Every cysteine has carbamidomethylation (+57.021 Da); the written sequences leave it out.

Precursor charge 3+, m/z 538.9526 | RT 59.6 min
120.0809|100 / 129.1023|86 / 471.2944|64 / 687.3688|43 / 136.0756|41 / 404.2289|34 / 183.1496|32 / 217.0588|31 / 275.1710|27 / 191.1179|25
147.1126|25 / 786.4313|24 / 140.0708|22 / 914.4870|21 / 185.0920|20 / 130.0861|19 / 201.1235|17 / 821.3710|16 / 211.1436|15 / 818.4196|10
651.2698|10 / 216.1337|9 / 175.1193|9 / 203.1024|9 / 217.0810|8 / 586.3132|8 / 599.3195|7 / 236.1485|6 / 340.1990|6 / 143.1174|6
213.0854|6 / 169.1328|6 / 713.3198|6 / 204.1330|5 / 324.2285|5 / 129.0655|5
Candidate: ETPIIM(+15.99)GAVTDPVGAK (prob. 0.90)
Formula: C70H119N17O24S; Theoretical neutral mass: 1613.8335 Da; Precursor mass error: +1.6 ppm; Backbone bonds with an ion: 7 of 15; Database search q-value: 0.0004; Source protein: ABC transporter substrate-binding protein (IGS65_001420, A0AAX1K2Z9); Residues: 119-134; Organism: Streptococcus mutans; Order not fixed by the main ion series: E1-M6, G7-A8, P12-V13, G14-A15
Peak annotations:
120.0809|100 ? / 129.1023|86 y1-H2O / 471.2944|64 y5 / 687.3688|43 y7 / 136.0756|41 ? / 404.2289|34 ? / 183.1496|32 ? / 217.0588|31 ? / 275.1710|27 y3 / 191.1179|25 ?
147.1126|25 y1 / 786.4313|24 y8 / 140.0708|22 ? / 914.4870|21 y10 / 185.0920|20 ? / 130.0861|19 y1-NH3 / 201.1235|17 y2-NH3 / 821.3710|16 ? / 211.1436|15 ? / 818.4196|10 ?
651.2698|10 ? / 216.1337|9 ? / 175.1193|9 ? / 203.1024|9 a2 / 217.0810|8 ? / 586.3132|8 y6 / 599.3195|7 int. PIIM(+15.99)GA / 236.1485|6 y5²⁺ / 340.1990|6 ? / 143.1174|6 ?
213.0854|6 b2-H2O / 169.1328|6 ? / 713.3198|6 ? / 204.1330|5 ? / 324.2285|5 int. PII / 129.0655|5 ?

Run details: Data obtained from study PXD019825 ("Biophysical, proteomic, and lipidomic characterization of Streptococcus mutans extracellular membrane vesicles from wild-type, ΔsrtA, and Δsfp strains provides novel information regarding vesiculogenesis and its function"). The sample was obtained from Streptococcus mutans serotype C. Proteolysis: trypsin. Recorded on Q Exactive HF.